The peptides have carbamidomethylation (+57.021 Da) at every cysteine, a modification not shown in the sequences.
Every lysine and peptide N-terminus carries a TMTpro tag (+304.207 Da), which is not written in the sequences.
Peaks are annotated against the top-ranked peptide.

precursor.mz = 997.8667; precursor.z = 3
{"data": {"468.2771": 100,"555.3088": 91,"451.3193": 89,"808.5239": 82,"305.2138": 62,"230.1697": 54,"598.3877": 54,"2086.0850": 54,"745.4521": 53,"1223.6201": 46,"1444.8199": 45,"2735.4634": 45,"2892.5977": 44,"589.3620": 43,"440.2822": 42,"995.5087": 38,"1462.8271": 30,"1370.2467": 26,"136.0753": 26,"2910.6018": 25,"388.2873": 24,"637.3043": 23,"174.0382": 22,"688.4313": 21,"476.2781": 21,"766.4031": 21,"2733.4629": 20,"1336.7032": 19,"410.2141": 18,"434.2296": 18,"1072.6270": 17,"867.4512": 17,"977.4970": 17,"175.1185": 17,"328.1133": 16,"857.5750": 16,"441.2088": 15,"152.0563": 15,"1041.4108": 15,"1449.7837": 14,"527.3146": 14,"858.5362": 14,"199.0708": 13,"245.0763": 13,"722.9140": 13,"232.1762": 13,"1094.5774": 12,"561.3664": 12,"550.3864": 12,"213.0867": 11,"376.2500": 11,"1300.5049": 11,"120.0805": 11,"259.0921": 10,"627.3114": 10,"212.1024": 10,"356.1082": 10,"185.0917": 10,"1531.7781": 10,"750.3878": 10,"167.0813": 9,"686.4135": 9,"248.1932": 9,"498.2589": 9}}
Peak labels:
y1	451.3193
y2	598.3877
y4	808.5239
b1	468.2771
b2	555.3088
b4	766.4031
b5	867.4512
b6	995.5087
b7	1094.5774
b8	1223.6201
b9	1336.7032
b10	1449.7837
y10-98	1444.8199
y10-98^2	722.9140
b6-18	977.4970
b16-98	2086.0850
a1	440.2822
a2	527.3146
internal SP-18	167.0813
internal SP	185.0917
internal PN	212.1024
internal PNTQ	441.2088
Imm-F	120.0805
Imm-Y	136.0753
whole tag	305.2138
Interpretation: YSPNTQVEILPQGRES[+79.9663]PIFK
Confidence: 0.99
Monoisotopic mass: 2990.5764 Da
Precursor mass error: +0.6 ppm
Intensity explained: 54%
From protein: Macrophage-capping protein (Capg, P24452)
Taxon: Mus musculus
Precursor neutral mass: 2990.578 Da
Residues the ladder does not order: P3-N4, P11-S16, P17-I18

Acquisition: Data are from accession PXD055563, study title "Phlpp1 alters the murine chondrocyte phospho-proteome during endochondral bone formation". Species sampled: Mus musculus. Conditions of this sample: material: chondrocytes; extract: phosphopeptide enriched (Fe-NTA); fraction: 01. Peptides were generated by digestion with trypsin. Tandem mass spectra were obtained on Orbitrap Fusion Lumos.